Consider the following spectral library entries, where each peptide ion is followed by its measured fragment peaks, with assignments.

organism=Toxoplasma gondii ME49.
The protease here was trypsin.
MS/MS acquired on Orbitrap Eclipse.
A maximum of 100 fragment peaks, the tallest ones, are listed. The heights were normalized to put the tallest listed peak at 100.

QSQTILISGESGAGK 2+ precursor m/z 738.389
101.071 8 a1
126.055 2
129.103 4 y1-H2O
147.114 3 y1
170.093 3
175.119 2
181.062 2
186.088 3 int(GAG)
187.145 2
188.104 3 a2
198.088 8 b2-H2O
199.072 3 b2-NH3
204.135 8 y2
212.103 3 int(QT-H2O)
216.099 9 b2
230.114 2 int(QT)
242.151 2
275.173 4 y3
285.157 2
299.136 3 int(SQT-H2O)
308.135 2
309.120 7
317.147 2 int(SQT)
325.190 2 int(QTI-H2O)
326.147 10 b3-H2O
327.131 7 b3-NH3
328.224 2 int(TIL)
332.194 9 y4
343.199 2 int(QTI)
344.158 6 b3
384.152 3
393.144 2
400.188 3
402.161 2
409.185 5
410.169 31
410.229 2
412.221 5
419.227 18 y5
427.195 11 b4-H2O
428.179 18 b4-NH3
430.233 2 int(SQTI)
439.256 2
445.207 6 b4
456.283 2 int(QTIL)
471.188 2
489.195 3
495.258 7
496.248 4
512.284 3
513.266 4
522.271 4
523.253 19
528.204 2
530.297 2 a5
540.279 12 b5-H2O
541.264 11 b5-NH3
543.304 2
548.269 4 y6
552.774 4
558.290 4 b5
602.282 2
605.290 22 y7
605.393 2
621.839 4 y13-H2O 2+
636.338 3
653.362 11 b6-H2O
654.347 7 b6-NH3
671.373 3 b6
674.309 5 y8-H2O
692.322 75 y8
711.368 2
715.360 2
720.378 12
720.870 4
729.385 56 precursor-H2O 2+
766.446 7 b7-H2O
784.450 2 b7
787.394 2 y9-H2O
805.406 58 y9
842.444 2
853.465 2
878.439 2
900.471 3 y10-H2O
901.989 2
918.490 100 y10
986.493 5
1031.574 27 y11
1039.537 2 b10-H2O
1040.537 5 b10-NH3
1104.530 7
1114.595 2
1127.567 2 b11-NH3
1132.621 31 y12
1191.573 2
1243.653 5 y13-NH3
1254.632 2 b13-H2O
1260.678 11 y13
1329.677 2 b14
1347.715 5 y14
P(correct): 99%

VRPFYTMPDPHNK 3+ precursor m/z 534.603
101.070 2
102.055 2
104.052 26 immonium M
110.071 4 immonium H
120.080 6 b2-NH3 2+
129.101 9 y1-H2O
130.085 5 y1-NH3
136.075 18 immonium Y
147.112 6 y1
157.095 3
166.061 4
169.133 6
173.092 3
173.128 4
175.119 6
181.499 14
183.148 6
185.092 6 int(PD-CO)
185.165 3
197.129 6
201.088 4
201.123 18
205.101 3
213.086 13 int(PD)
213.160 3
217.133 4 int(PF-CO)
226.118 3
229.118 9
235.118 22 int(PH)
239.150 13 b2-NH3
245.128 4 int(PF)
248.137 8 y4 2+
256.176 9 b2
261.155 18 y2
318.186 11
349.163 5 int(PHN)
350.014 3
354.177 28 y6 2+
357.728 3
359.706 5
360.200 5
367.174 8
373.703 8 b6-H2O 2+
378.695 3
382.708 8 b6 2+
398.214 16 y3
408.195 7 int(PFY)
434.257 3
434.762 16
447.199 8 int(PDPH)
460.229 4
469.290 5
472.304 4 a4
477.260 9 y4-H2O
478.239 19 y4-NH3
491.226 6
495.267 100 y4
500.299 14 b4
543.345 4
554.377 5
561.243 5 int(PDPHN)
582.371 8
598.284 6
599.282 6
606.285 5
610.300 7 y5
635.365 8 a5
647.334 4
663.361 30 b5
670.379 5
671.386 10
672.393 11
695.881 5
701.375 4
707.347 48 y6
709.337 6
710.321 4
715.374 4
720.389 13
726.334 4
727.344 5
735.315 4
736.415 17 a6
746.398 35 b6-H2O
756.382 6
764.409 50 b6
823.427 4
838.390 4 y7
839.411 5
840.425 8
858.408 9
867.459 17 a7
868.485 17
869.468 5
895.454 15 b7
923.388 4
1107.530 5 b9
P(correct): 99%

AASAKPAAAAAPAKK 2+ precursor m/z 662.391
115.086 1 a2
129.102 31 y1-H2O
143.082 3 b2
147.113 2 y1
169.097 2 int(PA)
200.139 9 int(AK)
212.103 7 b3-H2O
230.114 7 b3
238.119 1
240.135 1 int(PAA)
255.146 3
269.161 1 int(SAK-H2O)
273.156 3 a4
275.208 4 y2
283.141 17 b4-H2O
287.172 4 int(SAK)
297.193 8 int(AKP)
301.151 7 b4
311.172 2 int(PAAA)
368.231 1 int(AKPA)
382.209 3 int(PAAAA)
405.728 1 b10 2+
411.236 1 b5-H2O
429.247 4 b5
443.299 19 y4
448.273 3 y10 2+
453.247 5 int(PAAAAA)
512.321 6 y11 2+
514.336 4 y5
526.300 2 b6
547.840 1 y12 2+
581.342 3
585.373 3 y6
591.355 6 y13 2+
597.337 2 b7
598.344 3
621.336 1
626.874 2 y14 2+
653.387 6 precursor-H2O 2+
656.410 3 y7
668.373 2 b8
727.447 4 y8
739.411 4 b9
749.432 3
767.442 2
798.484 4 y9
810.448 3 b10
877.526 3
881.485 12 b11
895.536 100 y10
1023.631 6 y11
1049.574 4 b13
1094.668 2 y12
1177.671 2 b14
1181.700 2 y13
P(correct): 99%